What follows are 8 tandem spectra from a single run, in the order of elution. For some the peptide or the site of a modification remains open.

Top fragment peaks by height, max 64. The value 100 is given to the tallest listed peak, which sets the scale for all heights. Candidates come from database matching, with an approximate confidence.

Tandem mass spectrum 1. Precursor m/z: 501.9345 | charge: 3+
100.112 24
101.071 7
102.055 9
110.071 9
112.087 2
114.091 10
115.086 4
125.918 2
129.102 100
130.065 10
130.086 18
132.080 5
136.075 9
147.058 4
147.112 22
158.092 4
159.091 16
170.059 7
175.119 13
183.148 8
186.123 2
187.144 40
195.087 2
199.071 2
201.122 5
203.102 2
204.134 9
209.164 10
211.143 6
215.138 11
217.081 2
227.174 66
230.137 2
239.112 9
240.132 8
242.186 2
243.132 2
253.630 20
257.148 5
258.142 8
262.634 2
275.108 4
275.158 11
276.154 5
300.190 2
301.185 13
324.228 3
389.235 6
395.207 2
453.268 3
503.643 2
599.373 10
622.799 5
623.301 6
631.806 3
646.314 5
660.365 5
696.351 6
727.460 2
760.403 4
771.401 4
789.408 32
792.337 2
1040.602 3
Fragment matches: {"102.055": "imm(E)", "129.102": "y1-H2O", "130.086": "y1-NH3", "147.112": "y1", "242.186": "b2", "258.142": "y2-H2O", "276.154": "y2", "300.190": "y5 2+", "389.235": "y3", "599.373": "y5", "622.799": "y10-H2O 2+", "623.301": "y10-H2O 2+ iso1", "631.806": "y10 2+", "727.460": "y6"}
Potential peptides:
  LKECC(+71.04)EKPLLEK (long shot)

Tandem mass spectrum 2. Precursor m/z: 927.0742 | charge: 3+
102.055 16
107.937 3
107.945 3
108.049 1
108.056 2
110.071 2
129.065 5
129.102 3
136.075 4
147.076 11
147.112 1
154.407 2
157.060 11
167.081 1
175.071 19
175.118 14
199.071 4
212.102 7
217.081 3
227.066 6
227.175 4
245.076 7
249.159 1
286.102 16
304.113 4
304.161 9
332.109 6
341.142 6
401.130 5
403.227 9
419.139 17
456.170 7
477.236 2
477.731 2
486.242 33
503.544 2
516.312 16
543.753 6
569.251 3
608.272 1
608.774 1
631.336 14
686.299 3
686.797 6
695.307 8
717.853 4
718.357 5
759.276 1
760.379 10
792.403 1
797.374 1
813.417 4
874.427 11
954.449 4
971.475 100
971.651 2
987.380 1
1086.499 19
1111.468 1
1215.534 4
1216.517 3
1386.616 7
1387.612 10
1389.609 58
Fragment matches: no ion series assigned
Potential peptides: unassigned

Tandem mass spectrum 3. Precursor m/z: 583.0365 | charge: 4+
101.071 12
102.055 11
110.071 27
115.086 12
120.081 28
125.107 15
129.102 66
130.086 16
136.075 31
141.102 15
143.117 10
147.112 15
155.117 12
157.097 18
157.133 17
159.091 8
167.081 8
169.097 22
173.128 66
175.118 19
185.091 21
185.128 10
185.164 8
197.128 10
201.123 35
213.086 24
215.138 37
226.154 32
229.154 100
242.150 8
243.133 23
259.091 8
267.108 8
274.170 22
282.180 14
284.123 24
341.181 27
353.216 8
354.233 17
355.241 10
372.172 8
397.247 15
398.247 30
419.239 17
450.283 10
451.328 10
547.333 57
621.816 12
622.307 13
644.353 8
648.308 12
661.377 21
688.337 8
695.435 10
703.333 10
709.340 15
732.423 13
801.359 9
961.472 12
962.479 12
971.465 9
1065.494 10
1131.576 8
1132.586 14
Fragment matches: {"120.081": "imm(F)", "129.102": "y1-H2O", "130.086": "y1-NH3", "147.112": "y1", "173.128": "a2", "201.123": "b2", "274.170": "y4 2+", "282.180": "int(LAP)", "284.123": "int(PDA)", "341.181": "int(PKD)", "353.216": "int(ALAP)", "450.283": "y3", "547.333": "y4", "644.353": "y5-NH3", "648.308": "b13 2+", "661.377": "y5", "688.337": "b14-NH3 2+", "732.423": "y6"}
Potential peptides:
  LSPSCPDALAPKDPCTANPFRK selected as M+1 (likely)
  LSPSCPDALAPKDPCTAN(+0.98)PFRK (long shot)
The 1 Da shift has two readings: isotope or deamidation.

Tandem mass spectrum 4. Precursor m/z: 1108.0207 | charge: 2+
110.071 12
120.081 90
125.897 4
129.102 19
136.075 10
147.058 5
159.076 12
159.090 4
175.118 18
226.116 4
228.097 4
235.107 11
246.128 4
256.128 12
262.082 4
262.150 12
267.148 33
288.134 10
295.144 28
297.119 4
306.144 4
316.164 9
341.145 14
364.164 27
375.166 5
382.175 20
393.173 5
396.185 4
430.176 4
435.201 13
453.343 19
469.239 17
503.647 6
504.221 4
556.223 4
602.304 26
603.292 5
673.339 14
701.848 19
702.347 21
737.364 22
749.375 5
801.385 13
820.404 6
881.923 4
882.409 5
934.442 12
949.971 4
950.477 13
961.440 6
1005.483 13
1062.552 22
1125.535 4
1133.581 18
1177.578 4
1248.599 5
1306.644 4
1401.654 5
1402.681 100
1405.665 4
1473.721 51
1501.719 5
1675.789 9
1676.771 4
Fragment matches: {"120.081": "imm(F)", "159.076": "int(SA)", "175.118": "y1", "226.116": "int(PGA)", "235.107": "int(FS)", "262.082": "int(ASC)", "267.148": "a2", "288.134": "int(LC(+71.04))", "295.144": "b2", "306.144": "int(FSA)", "341.145": "int(PGAD)", "364.164": "b3-H2O", "382.175": "b3", "393.173": "int(FSAS)", "435.201": "b4-H2O", "469.239": "int(PGADK)", "673.339": "y5", "737.364": "y13 2+", "820.404": "y6", "881.923": "y16 2+", "1005.483": "y8", "1133.581": "y9", "1248.599": "y10", "1473.721": "y13", "1675.789": "y15"}
Potential peptides:
  FFSASCVPGADKGQFPNLC(+71.04)R (toss-up)

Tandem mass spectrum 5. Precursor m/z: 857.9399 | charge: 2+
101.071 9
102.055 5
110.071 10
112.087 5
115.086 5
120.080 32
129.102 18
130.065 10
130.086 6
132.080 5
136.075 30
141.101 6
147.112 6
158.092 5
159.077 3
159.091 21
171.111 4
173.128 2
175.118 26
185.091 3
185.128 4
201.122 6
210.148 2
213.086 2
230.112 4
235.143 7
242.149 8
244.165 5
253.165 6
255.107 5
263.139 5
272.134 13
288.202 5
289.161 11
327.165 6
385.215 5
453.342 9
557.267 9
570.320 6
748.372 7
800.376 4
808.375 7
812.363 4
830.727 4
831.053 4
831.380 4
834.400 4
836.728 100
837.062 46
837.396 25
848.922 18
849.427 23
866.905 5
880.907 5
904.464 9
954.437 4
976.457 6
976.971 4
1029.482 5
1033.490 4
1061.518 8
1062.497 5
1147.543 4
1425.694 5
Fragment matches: {"101.071": "imm(Q)", "102.055": "imm(E)", "112.087": "imm(R-NH3)", "158.092": "y1-NH3", "175.118": "y1", "255.107": "b2-NH3", "272.134": "b2", "289.161": "y2", "800.376": "b7", "848.922": "precursor-NH3 2+", "849.427": "precursor-NH3 2+ iso1"}
Potential peptides:
  RDSPIQCIQAIAENR selected as M+1 (toss-up)

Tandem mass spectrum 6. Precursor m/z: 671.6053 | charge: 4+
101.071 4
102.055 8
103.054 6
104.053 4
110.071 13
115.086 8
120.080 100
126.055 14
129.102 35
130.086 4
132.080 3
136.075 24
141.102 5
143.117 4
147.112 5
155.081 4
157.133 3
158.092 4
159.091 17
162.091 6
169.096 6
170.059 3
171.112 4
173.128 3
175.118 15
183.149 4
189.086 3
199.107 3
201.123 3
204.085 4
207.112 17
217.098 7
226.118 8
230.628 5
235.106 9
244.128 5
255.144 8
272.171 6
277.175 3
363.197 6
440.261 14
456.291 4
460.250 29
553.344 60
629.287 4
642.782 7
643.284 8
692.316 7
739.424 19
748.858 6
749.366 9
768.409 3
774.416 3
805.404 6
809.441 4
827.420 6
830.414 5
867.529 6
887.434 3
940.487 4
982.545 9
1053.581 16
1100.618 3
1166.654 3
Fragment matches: {"102.055": "imm(E)", "120.080": "imm(F)", "141.102": "int(PA-CO)", "155.081": "int(GP)", "158.092": "y1-NH3", "159.091": "imm(W)", "169.096": "int(PA)", "175.118": "y1", "207.112": "a2", "217.098": "b2-H2O", "235.106": "b2", "244.128": "int(DK)", "255.144": "y2-NH3", "272.171": "y2", "277.175": "y5 2+", "456.291": "y4", "553.344": "y5", "739.424": "y6", "982.545": "y8", "1053.581": "y9", "1166.654": "y10"}
Potential peptides:
  FSEGRGSRPQ(+0.98)GPFLIADKWPALPR (likely)
  FSEGRGSRPQGPFLIADKWPALPR selected as M+1 (long shot)
The 1 Da shift has two readings: isotope or deamidation.
From protein: Matrix metalloproteinase-9 (MMP9, P14780)

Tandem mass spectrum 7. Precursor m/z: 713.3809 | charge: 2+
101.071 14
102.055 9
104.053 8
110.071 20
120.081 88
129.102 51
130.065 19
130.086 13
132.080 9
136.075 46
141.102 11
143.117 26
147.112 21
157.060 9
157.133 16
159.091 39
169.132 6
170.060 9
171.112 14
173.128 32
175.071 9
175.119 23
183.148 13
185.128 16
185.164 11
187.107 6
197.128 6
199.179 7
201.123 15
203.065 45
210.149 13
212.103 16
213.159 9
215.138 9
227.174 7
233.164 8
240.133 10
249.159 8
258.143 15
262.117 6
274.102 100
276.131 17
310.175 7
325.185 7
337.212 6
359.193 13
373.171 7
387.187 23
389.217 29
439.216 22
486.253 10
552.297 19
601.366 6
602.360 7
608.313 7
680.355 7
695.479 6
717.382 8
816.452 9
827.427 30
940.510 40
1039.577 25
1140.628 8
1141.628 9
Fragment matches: {"101.071": "imm(Q)", "102.055": "imm(E)", "120.081": "imm(F)", "129.102": "y1-H2O", "130.086": "y1-NH3", "136.075": "imm(Y)", "147.112": "y1", "157.133": "int(AL-CO)", "175.071": "a2", "185.128": "int(AL)", "185.164": "int(LV-CO)", "203.065": "b2", "213.159": "int(LV)", "258.143": "y2-H2O", "274.102": "b3", "276.131": "int(FQ)", "359.193": "a4", "387.187": "b4", "389.217": "int(IFQ)", "439.216": "y3", "486.253": "b5", "552.297": "y4", "680.355": "y5", "827.427": "y6", "940.510": "y7", "1039.577": "y8"}
Potential peptides:
  SDALVIFQLYEK (near certain)
From protein: Plastin-2 (LCP1, P13796)

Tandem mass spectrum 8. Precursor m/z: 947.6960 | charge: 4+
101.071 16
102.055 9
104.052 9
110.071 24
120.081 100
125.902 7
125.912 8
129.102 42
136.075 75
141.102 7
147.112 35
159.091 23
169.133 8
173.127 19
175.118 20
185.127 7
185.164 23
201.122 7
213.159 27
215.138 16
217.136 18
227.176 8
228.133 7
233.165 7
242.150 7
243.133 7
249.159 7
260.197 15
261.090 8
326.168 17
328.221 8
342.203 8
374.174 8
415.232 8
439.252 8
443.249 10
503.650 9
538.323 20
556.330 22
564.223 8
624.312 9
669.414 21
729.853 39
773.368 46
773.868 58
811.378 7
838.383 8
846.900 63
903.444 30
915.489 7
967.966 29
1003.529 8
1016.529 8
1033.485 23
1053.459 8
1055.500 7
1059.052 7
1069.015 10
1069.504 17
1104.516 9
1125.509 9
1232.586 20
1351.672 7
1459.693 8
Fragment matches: {"101.071": "imm(Q)", "102.055": "imm(E)", "104.052": "imm(M)", "120.081": "imm(F)", "129.102": "y1-H2O", "136.075": "imm(Y)", "147.112": "y1", "185.164": "a2", "213.159": "b2", "215.138": "int(TL)", "227.176": "int(LL)", "242.150": "int(QL)", "243.133": "int(IE)", "260.197": "y2", "261.090": "int(ME)", "328.221": "int(TLL)", "342.203": "b3", "374.174": "int(MEL)", "443.249": "b4", "538.323": "b5-H2O", "556.330": "b5", "669.414": "b6", "729.853": "y13 2+", "773.368": "y14 2+", "773.868": "y14 2+ iso1", "838.383": "y15-NH3 2+", "846.900": "y15 2+", "903.444": "y16 2+", "915.489": "b8", "967.966": "y17 2+", "1003.529": "y9", "1016.529": "b9", "1033.485": "y18 2+", "1069.015": "y19 2+", "1104.516": "y20 2+"}
Potential peptides:
  VIETLLMDTPSSYEAAMELFSPDQDMREAGAQLK selected as M+1 (near certain)
From protein: Uteroglobin (SCGB1A1, P11684)

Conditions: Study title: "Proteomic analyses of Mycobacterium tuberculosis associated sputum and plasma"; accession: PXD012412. Species in the dataset: Mycobacterium tuberculosis and Homo sapiens. Sample details: extract: FASP tryptic digest. The digest was prepared with trypsin. Acquired on Q Exactive with HCD.